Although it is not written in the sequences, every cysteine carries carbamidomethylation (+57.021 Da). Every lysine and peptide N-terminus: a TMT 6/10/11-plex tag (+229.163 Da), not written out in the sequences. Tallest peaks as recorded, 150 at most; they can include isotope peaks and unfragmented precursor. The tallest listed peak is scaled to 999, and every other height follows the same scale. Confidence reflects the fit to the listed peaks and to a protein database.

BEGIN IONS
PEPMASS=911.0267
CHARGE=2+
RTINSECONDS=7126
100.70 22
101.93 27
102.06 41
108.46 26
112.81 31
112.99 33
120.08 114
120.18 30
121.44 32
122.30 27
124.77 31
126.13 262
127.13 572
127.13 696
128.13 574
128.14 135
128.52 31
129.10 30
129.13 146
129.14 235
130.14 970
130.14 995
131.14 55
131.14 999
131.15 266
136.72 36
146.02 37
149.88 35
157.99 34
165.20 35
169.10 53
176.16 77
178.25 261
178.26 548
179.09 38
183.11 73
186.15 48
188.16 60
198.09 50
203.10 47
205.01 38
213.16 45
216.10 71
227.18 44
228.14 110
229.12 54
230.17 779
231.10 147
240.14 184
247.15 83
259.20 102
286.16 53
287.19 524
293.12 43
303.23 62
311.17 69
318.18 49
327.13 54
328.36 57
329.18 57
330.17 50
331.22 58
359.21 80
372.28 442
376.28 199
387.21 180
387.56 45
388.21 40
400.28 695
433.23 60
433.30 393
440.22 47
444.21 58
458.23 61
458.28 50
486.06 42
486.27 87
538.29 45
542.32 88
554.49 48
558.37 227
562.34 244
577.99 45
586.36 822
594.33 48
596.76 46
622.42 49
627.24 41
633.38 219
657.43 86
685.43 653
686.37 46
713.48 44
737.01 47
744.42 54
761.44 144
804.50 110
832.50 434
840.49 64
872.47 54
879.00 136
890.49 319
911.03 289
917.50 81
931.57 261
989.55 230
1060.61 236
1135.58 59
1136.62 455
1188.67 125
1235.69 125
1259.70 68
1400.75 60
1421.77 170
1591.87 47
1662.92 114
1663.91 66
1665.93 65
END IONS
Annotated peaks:
376.28  y1 +K
433.30  y2 +G
562.34  y3 +E
633.38  y4 +A
761.44  y5 +Q
890.49  y6 +E
989.55  y7 +V
1136.62  y8 +F
1235.69  y9 +V
1421.77  y10 +W
287.19  b1 +G
400.28  b2 +I
586.36  b3 +W
685.43  b4 +V
832.50  b5 +F
931.57  b6 +V
1060.61  b7 +E
1188.67  b8 +Q
1259.70  b9 +A
744.42  y5-NH3
872.47  y6-H2O
486.27  y7-H2O++
259.20  a1
372.28  a2
558.37  a3
657.43  a4
804.50  a5
911.03  prec++
229.12  int(VE)
247.15  int(VF)
286.16  int(WV)
433.23  int(WVF)
102.06  immonium E
120.08  immonium F
230.17  cleaved tag
126.13  reporter ion
127.13  reporter ion
127.13  reporter ion
128.13  reporter ion
128.14  reporter ion
129.13  reporter ion
129.14  reporter ion
130.14  reporter ion
130.14  reporter ion
131.14  reporter ion
131.14  reporter ion
131.15  reporter ion
First choice: GIWVFVEQAEGK 99%
Modified residues: only the fixed ones
Formula: C80[13C]8H135N17[15N]2O22
Calculated monoisotopic mass: 1820.0238 Da
Precursor mass error: +8.2 ppm
Share of listed intensity explained: 76%
Cleavages seen: 11 of 11
Protein match: Electron transfer flavoprotein alpha/beta-subunit (Dhaf_2861, B8FXG5)
Stretches of unproven order: none

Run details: The biological source of the sample is Desulfitobacterium hafniense DCB-2. The sample: strain: DCB-2; material: cells; extract: OFF-Gel peptide fraction; fraction: 02. Proteins were digested with trypsin. How were the spectra acquired? On Orbitrap Fusion Lumos, using HCD.